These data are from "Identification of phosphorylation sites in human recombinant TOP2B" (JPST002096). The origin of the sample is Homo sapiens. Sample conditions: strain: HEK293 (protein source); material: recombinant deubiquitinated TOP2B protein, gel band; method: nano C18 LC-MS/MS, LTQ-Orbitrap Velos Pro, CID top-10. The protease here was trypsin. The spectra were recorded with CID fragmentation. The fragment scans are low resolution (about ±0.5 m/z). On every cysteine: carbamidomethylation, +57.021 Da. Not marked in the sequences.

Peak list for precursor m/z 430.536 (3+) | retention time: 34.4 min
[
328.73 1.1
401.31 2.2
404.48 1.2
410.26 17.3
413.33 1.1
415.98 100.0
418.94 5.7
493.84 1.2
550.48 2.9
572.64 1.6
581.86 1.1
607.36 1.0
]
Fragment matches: -
Call: unknown